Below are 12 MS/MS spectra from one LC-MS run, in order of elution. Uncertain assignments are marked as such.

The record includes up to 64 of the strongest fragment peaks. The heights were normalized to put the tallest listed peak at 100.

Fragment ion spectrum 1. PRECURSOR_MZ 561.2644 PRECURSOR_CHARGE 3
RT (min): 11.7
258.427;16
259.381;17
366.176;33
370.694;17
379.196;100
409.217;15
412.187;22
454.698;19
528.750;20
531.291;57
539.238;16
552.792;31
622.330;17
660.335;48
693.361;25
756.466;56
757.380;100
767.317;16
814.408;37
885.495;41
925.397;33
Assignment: IEGHTDNTGPEELNR
ID confidence: 0.90
Mods: none | Calculated monoisotopic mass: 1680.7703 Da
Explained peaks: 531.291 (y4), 660.335 (y5), 757.380 (y6), 379.196 (y6++), 814.408 (y7), 767.317 (b7), 925.397 (b9), 454.698 (b9-NH3++)

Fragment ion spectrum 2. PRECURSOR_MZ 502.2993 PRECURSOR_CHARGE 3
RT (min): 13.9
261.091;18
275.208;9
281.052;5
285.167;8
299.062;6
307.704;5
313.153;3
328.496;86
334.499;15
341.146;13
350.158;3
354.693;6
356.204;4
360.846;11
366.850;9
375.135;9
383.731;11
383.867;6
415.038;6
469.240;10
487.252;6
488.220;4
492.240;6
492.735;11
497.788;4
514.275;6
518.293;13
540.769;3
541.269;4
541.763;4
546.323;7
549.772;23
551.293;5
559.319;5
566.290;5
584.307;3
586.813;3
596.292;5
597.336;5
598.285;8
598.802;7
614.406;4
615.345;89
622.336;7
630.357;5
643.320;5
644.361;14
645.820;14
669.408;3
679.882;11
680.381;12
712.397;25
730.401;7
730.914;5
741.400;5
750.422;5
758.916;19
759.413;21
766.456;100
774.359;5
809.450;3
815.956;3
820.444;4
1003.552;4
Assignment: ATKLPPPGEPLTKR
ID confidence: 0.60
Explained peaks: 614.406 (y5), 307.704 (y5++), 497.788 (y9++), 546.323 (y10++)

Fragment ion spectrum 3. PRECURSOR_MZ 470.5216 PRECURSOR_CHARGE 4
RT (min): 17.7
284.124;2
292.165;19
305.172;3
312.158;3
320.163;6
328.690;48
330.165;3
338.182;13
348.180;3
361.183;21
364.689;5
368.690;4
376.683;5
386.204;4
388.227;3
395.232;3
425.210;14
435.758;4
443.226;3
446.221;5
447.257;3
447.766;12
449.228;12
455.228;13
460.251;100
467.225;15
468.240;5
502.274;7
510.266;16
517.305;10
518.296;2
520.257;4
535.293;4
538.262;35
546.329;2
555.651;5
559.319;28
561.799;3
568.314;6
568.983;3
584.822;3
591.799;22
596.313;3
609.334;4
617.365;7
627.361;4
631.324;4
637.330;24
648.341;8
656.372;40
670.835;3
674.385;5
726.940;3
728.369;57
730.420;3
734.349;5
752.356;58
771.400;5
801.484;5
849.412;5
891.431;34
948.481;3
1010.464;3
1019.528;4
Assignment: TLDPAKPQVQALAVKDGK
ID confidence: 0.90
Mods: none | Calculated monoisotopic mass: 1878.0575 Da
Explained peaks: 447.257 (y4), 546.329 (y5), 617.365 (y6), 801.484 (y8), 627.361 (y12++), 726.940 (y14++), 517.305 (y15+++), 555.651 (y16+++), 330.165 (b3), 559.319 (b16+++), 312.158 (b3-H2O), 609.334 (b6-NH3), 305.172 (b6-NH3++)

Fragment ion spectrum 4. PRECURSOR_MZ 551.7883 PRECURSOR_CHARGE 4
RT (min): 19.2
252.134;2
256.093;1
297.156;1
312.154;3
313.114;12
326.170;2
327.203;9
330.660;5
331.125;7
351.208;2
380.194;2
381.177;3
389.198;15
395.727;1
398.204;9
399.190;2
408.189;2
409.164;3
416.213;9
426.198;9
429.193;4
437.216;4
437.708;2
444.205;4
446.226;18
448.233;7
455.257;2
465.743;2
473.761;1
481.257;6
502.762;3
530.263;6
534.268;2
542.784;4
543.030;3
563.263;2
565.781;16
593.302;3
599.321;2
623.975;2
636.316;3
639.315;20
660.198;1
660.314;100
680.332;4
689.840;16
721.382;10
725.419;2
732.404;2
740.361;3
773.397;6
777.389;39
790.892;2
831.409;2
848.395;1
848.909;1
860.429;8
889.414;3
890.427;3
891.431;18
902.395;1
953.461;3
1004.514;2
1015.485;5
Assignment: IGKPIDTTTFAENDREGLAR
ID confidence: 0.99
Mods: none | Calculated monoisotopic mass: 2203.1233 Da
Explained peaks: 351.208 (y6++), 465.743 (y8++), 530.263 (y9++), 565.781 (y10++), 639.315 (y11++), 689.840 (y12++), 740.361 (y13++), 790.892 (y14++), 848.395 (y15++), 953.461 (y17++), 725.419 (b7), 455.257 (b9-H2O++)
Apparently also in the isolation window: GGESIPDLC[+57.0215]R, 2+, precursor 552.26. Ions: 331.125 (b4), 444.205 (b5), 448.233 (y3), 563.263 (y4), 660.314 (y5), 773.397 (y6), 860.429 (y7)

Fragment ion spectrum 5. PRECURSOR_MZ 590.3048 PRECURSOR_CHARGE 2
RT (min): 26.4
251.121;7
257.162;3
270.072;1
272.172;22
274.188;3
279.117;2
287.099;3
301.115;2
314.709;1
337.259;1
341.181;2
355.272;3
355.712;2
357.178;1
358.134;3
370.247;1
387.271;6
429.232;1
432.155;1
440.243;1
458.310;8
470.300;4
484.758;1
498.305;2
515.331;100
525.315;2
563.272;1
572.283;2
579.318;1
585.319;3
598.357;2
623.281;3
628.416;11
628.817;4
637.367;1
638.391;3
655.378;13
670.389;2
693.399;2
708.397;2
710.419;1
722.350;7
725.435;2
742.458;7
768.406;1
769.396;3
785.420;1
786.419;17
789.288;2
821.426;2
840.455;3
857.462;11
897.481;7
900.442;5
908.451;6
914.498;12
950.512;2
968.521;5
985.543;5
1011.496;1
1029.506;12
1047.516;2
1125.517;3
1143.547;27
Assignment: SALSVVSEMTR
ID confidence: 0.90
Mods: none | Calculated monoisotopic mass: 1178.5965 Da
Explained peaks: 623.281 (y5), 722.350 (y6), 821.426 (y7), 908.451 (y8), 341.181 (b4-H2O), 440.243 (b5-H2O)
Apparently also in the isolation window: KLLDQGMAGDNIGALVR, 3+, precursor 590.99. Ions: 274.188 (y2), 355.272 (b3), 387.271 (y3), 458.310 (y4), 470.300 (b4), 515.331 (y5), 598.357 (b5), 628.416 (y6), 655.378 (b6), 742.458 (y7), 786.419 (b7), 985.543 (y10), 1029.506 (b10), 1143.547 (b11)

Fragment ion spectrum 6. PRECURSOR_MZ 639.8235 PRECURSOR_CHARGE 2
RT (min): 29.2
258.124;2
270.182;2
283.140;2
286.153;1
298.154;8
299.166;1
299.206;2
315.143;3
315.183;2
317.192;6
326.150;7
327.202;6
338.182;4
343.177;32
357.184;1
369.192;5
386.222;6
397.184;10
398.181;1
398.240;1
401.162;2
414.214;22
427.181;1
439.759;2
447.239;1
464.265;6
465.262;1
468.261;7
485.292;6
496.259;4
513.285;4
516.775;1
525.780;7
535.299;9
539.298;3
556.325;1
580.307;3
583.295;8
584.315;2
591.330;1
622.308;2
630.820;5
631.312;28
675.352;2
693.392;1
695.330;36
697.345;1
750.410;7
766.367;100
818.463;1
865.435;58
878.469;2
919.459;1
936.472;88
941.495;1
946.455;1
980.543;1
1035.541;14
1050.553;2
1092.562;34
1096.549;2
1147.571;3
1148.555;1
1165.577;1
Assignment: WGVAVAC[+57.0215]AFAAR
ID confidence: 0.99
Mods: carbamidomethylation on C7 | Calculated monoisotopic mass: 1277.6339 Da
Explained peaks: 317.192 (y3), 464.265 (y4), 535.299 (y5), 695.330 (y6), 766.367 (y7), 865.435 (y8), 936.472 (y9), 1035.541 (y10), 1092.562 (y11), 343.177 (b3), 414.214 (b4), 513.285 (b5), 584.315 (b6), 447.239 (y4-NH3), 315.183 (a3), 386.222 (a4), 556.325 (a6), 630.820 (p-H2O++), 631.312 (p-NH3++), 270.182 (int(VAV)), 327.202 (int(GVAV))

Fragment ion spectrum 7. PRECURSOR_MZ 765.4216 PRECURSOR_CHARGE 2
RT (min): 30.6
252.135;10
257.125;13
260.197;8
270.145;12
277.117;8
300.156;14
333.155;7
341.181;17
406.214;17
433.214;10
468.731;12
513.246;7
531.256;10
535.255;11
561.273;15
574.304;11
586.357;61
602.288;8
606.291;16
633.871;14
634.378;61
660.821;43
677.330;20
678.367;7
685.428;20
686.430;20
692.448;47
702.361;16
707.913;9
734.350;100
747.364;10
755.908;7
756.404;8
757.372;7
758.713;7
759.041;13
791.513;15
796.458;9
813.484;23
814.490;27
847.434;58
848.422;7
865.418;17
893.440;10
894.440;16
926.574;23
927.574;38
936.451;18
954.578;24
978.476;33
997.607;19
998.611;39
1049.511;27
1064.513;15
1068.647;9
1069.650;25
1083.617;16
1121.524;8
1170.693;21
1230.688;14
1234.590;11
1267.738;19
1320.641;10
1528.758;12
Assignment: GLEFEYVPVHLVK
ID confidence: 0.90
Mods: none | Calculated monoisotopic mass: 1528.8290 Da
Explained peaks: 692.448 (y6), 791.513 (y7), 954.578 (y8), 1083.617 (y9), 1230.688 (y10), 300.156 (b3)

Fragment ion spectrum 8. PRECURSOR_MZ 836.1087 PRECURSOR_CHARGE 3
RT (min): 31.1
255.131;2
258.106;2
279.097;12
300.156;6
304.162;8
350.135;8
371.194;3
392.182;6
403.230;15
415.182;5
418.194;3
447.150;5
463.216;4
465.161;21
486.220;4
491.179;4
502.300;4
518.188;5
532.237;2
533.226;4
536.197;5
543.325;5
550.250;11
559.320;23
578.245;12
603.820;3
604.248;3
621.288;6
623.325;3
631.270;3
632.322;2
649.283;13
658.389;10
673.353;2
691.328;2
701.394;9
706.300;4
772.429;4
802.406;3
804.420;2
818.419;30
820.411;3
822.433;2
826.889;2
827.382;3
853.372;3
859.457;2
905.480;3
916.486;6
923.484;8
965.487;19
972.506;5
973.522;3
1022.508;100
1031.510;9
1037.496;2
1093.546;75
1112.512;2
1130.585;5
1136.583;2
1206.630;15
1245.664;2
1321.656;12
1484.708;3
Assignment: EHVELTLTPVGSLVDGSAGTPVTAR
ID confidence: 0.90
Mods: none | Calculated monoisotopic mass: 2505.3075 Da
Explained peaks: 543.325 (y5), 701.394 (y7), 772.429 (y8), 859.457 (y9), 916.486 (y10), 1031.510 (y11), 1130.585 (y12), 822.433 (b7), 923.484 (b8), 804.420 (b7-H2O), 905.480 (b8-H2O), 623.325 (b12-H2O++)
Apparently also in the isolation window: GEYDLAGFC[+57.0215]VGVVER, 2+, precursor 835.90. Ions: 304.162 (y2), 350.135 (b3), 403.230 (y3), 465.161 (b4), 502.300 (y4), 559.320 (y5), 578.245 (b5), 649.283 (b6), 658.389 (y6), 706.300 (b7), 818.419 (y7), 853.372 (b8), 965.487 (y8), 1022.508 (y9), 1093.546 (y10), 1206.630 (y11), 1321.656 (y12)

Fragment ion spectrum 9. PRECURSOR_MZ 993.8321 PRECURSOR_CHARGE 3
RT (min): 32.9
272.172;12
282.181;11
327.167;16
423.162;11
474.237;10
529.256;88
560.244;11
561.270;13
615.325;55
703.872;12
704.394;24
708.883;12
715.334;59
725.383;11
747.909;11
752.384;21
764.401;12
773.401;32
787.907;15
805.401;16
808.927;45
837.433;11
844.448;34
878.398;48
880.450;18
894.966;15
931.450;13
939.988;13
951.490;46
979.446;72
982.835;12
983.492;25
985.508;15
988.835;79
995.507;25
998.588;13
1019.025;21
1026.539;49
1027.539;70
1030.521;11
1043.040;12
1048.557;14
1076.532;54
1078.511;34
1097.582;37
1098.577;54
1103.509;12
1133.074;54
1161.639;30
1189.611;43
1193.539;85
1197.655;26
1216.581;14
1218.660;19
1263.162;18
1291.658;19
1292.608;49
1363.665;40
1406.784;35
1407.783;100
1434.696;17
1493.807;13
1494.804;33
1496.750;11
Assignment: LPAPVGVHNLYGPTEAAVDVTYWPC[+57.0215]PR
ID confidence: 0.99
Mods: carbamidomethylation on C25 | Calculated monoisotopic mass: 2978.4749 Da
Explained peaks: 272.172 (y2), 529.256 (y4), 715.334 (y5), 878.398 (y6), 979.446 (y7), 1078.511 (y8), 1193.539 (y9), 1292.608 (y10), 1434.696 (y12), 282.181 (b3), 998.588 (b10), 1161.639 (b11), 1218.660 (b12), 708.883 (b14++), 773.401 (b15++), 808.927 (b16++), 844.448 (b17++), 951.490 (b19++), 1133.074 (b22++), 764.401 (b15-H2O++), 1043.040 (b21-NH3++)
Apparently also in the isolation window: SVSAFSPIVAPSQVPWGQK, 2+, precursor 993.03. Ions: 615.325 (y5), 1026.539 (y9), 1406.784 (y13), 1493.807 (y14)

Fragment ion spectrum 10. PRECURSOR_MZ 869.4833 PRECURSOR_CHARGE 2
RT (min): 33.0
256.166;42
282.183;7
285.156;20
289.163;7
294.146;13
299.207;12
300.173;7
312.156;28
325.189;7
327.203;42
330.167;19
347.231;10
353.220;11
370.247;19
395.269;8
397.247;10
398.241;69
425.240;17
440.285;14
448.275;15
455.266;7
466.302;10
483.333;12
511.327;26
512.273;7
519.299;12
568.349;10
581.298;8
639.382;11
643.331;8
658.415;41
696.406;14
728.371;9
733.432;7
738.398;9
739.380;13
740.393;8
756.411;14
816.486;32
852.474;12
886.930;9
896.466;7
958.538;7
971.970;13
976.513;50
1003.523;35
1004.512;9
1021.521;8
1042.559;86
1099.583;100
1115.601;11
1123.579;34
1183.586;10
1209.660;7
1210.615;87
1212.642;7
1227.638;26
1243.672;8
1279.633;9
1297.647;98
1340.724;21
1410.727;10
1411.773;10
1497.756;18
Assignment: AALAALQGPPDTIAAMVK
ID confidence: 0.90
Mods: none | Calculated monoisotopic mass: 1736.9495 Da
Explained peaks: 519.299 (y5), 733.432 (y7), 1042.559 (y10), 1099.583 (y11), 1227.638 (y12), 1340.724 (y13), 1411.773 (y14), 256.166 (b3), 327.203 (b4), 398.241 (b5), 511.327 (b6), 639.382 (b7), 696.406 (b8), 1210.615 (y12-NH3), 299.207 (a4), 370.247 (a5), 483.333 (a6)
Apparently also in the isolation window: ELSISSFC[+57.0215]GTPLTSLK, 2+, precursor 870.44. Ions: 330.167 (b3), 347.231 (y3), 448.275 (y4), 658.415 (y6), 816.486 (y8), 976.513 (y9), 1123.579 (y10), 1297.647 (y12), 1410.727 (y13), 1497.756 (y14)

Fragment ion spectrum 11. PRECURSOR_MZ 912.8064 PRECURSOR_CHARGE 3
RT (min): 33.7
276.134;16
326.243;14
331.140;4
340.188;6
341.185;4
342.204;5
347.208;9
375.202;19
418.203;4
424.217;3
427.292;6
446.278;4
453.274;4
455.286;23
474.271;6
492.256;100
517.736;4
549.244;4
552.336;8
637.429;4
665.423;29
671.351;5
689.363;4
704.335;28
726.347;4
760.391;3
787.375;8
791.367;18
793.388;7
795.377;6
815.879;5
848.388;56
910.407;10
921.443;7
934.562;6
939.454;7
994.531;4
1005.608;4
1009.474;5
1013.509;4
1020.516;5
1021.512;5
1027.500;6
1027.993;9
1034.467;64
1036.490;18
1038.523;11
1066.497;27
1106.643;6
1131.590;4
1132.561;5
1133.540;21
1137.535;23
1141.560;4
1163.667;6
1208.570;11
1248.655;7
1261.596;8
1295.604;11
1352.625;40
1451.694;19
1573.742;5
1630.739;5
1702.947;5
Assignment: LVLEPIPTAATGPGGTQVWGSPDPGYR
ID confidence: 0.99
Mods: none | Calculated monoisotopic mass: 2735.3919 Da
Explained peaks: 492.256 (y4), 704.335 (y6), 791.367 (y7), 848.388 (y8), 1034.467 (y9), 517.736 (y9++), 1133.540 (y10), 1261.596 (y11), 1573.742 (y15), 787.375 (y15++), 1630.739 (y16), 815.879 (y16++), 1036.490 (y21++), 1141.560 (y23++), 326.243 (b3), 455.286 (b4), 552.336 (b5), 665.423 (b6), 934.562 (b9), 1005.608 (b10), 1106.643 (b11), 1163.667 (b12), 1702.947 (b18), 1027.500 (y21-H2O++), 1027.993 (y21-NH3++), 1132.561 (y23-H2O++), 427.292 (a4), 637.429 (a6), 331.140 (int(WGS)), 340.188 (int(LEP)), 342.204 (int(VLE))
Apparently also in the isolation window: GAFVVGSAAGVDFVMGDAR, 2+, precursor 913.44. Ions: 276.134 (b3), 375.202 (b4), 418.203 (y4), 474.271 (b5), 549.244 (y5), 689.363 (b8), 795.377 (y7), 910.407 (y8), 1009.474 (y9), 1066.497 (y10), 1137.535 (y11), 1208.570 (y12), 1295.604 (y13), 1352.625 (y14), 1451.694 (y15)

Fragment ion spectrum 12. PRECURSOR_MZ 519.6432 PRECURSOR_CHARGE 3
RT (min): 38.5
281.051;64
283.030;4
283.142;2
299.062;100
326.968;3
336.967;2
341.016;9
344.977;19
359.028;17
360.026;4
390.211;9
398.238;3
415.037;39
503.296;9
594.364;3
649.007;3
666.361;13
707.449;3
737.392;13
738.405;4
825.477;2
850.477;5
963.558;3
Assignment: IVNAPVLLAYLSQR
ID confidence: 0.99
Mods: none | Calculated monoisotopic mass: 1555.9086 Da
Explained peaks: 390.211 (y3), 503.296 (y4), 666.361 (y5), 737.392 (y6), 850.477 (y7), 963.558 (y8), 398.238 (b4), 594.364 (b6), 707.449 (b7)

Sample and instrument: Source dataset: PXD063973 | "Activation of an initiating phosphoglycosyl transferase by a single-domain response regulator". Taxonomy: Myxococcus xanthus DK 1622. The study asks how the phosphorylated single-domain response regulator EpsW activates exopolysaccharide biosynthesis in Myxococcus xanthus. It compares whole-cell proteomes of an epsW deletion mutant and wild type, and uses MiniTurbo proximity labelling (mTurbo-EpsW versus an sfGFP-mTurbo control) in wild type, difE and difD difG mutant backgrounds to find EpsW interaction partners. Sample conditions: strain: DK1622 background; material: cells. Digestion enzyme: trypsin. The measurements used Orbitrap Exploris 480 as the mass spectrometer and HCD for fragmentation.